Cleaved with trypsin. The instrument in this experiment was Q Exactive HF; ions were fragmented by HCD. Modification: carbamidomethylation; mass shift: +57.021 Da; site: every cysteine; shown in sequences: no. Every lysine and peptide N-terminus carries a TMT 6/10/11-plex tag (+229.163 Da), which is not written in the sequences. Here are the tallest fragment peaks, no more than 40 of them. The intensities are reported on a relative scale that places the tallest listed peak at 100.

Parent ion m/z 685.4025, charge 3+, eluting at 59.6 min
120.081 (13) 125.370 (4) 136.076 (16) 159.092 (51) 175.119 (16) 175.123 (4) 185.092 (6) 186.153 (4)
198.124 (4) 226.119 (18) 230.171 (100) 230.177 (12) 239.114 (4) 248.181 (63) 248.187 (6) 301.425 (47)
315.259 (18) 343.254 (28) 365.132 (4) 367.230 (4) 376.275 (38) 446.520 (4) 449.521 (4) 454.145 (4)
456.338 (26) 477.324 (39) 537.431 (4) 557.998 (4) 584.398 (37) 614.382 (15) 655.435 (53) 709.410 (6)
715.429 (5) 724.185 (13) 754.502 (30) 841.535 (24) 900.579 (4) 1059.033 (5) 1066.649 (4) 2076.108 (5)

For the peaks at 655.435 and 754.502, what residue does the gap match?
Delta = 99.067; match: valine (V) (residue mass 99.068).

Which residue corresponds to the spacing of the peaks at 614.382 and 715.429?
The step is 101.047; threonine (T) has residue mass 101.048 and matches it.

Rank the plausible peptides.
#1 IIQAVSPQWSTHTK	99%

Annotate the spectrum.
376.28 → y(1) +K
477.32 → y(2) +T
614.38 → y(3) +H
715.43 → y(4) +T
343.25 → b(1) +I
456.34 → b(2) +I
584.40 → b(3) +Q
655.44 → b(4) +A
754.50 → b(5) +V
841.54 → b(6) +S
1066.65 → b(8) +PQ
315.26 → a(1)
185.09 → internal SP
198.12 → internal PQ-CO
226.12 → internal PQ
239.11 → internal TH
159.09 → Imm-W
230.17 → whole tag

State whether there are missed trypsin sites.
No site was missed.

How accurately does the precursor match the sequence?
The calculated m/z comes out at 685.3981, for an error of +6.4 ppm.

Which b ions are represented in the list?
b1, b2, b3, b4, b5, b6 and b8.

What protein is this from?
Somatomedin-B and thrombospondin type-1 domain-containing protein (Sbspon, Q3UPR9), residues 151 to 164.